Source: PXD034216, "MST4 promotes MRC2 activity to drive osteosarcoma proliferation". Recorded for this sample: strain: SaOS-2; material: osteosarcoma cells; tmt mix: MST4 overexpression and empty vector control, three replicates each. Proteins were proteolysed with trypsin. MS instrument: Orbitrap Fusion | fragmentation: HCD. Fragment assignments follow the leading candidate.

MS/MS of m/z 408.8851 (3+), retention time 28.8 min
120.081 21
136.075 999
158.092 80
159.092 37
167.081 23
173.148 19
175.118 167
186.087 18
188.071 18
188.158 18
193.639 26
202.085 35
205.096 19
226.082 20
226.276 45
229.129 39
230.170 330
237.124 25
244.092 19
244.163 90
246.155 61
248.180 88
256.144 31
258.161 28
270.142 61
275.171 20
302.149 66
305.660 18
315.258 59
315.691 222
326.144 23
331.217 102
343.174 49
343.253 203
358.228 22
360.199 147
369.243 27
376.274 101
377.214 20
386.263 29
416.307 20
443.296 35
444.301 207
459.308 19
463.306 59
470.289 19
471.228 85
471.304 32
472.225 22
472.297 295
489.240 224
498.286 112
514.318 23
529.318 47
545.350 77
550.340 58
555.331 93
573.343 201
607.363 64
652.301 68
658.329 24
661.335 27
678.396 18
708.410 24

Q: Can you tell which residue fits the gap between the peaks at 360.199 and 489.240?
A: Gap of 129.041 observed, consistent with residue mass 129.043 for glutamate (E).

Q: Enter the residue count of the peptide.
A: The peptide is 8 residues long.

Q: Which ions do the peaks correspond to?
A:
175.12,y1
246.16,y2
360.20,y3
489.24,y4
652.30,y5
343.25,b1
472.30,b2
573.34,b3
158.09,y1-NH3
229.13,y2-NH3
343.17,y3-NH3
471.23,y4-H2O
555.33,b3-H2O
315.26,a1
444.30,a2
545.35,a3
186.09,internal NA
226.08,internal EN-H2O
244.09,internal EN
136.08,imm Y
230.17,cleaved tag

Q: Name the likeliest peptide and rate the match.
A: [+229.1629]-LETYENAR (secure, 99%)

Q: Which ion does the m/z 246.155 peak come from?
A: Peak at m/z 246.155, assigned y2: the last 2 residues (AR), charge 1+.

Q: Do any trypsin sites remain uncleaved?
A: The peptide contains none.